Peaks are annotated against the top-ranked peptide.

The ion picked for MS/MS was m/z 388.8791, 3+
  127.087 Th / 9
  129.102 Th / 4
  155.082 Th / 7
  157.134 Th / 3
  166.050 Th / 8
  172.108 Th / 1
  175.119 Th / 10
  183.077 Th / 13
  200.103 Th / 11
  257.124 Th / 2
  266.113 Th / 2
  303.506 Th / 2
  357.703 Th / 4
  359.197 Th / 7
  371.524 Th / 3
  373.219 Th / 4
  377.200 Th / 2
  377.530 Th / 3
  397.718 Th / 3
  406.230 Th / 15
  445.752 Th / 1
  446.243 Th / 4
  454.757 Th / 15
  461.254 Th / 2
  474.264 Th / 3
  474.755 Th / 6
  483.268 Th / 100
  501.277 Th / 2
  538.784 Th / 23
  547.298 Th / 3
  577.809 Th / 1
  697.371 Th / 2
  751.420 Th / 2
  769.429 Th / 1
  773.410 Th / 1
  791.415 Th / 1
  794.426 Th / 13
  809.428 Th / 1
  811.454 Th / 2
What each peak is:
175.119  y1
373.219  y3
501.277  y4
357.703  y6²⁺
811.454  y7
406.230  y7²⁺
454.757  y8²⁺
303.506  y8³⁺
483.268  y9²⁺
547.298  y10²⁺
200.103  b2
257.124  b3
697.371  y6-NH3
794.426  y7-NH3
397.718  y7-NH3²⁺
445.752  y8-H2O²⁺
446.243  y8-NH3²⁺
474.264  y9-H2O²⁺
474.755  y9-NH3²⁺
538.784  y10-NH3²⁺
183.077  b2-NH3
172.108  a2
127.087  internal GP-CO
155.082  internal GP
Top hit: AQGPPGRQPTR (prob. 99%)
Modifications: none
Precursor mass error: -0.4 ppm
Explained intensity: 86%
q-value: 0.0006
Protein match: Ras-associating and dilute domain-containing protein (Radil, Q69Z89)
Species: Mus musculus
Order not shown by the fragments: G6-R7, P9-T10

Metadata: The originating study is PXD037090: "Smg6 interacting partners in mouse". Organism: Mus musculus. Conditions of this sample: material: testis lysate; treatment: immunoprecipitation with anti-SMG7. Digestion: trypsin. Fragmentation: HCD; instrument: LTQ Orbitrap Elite.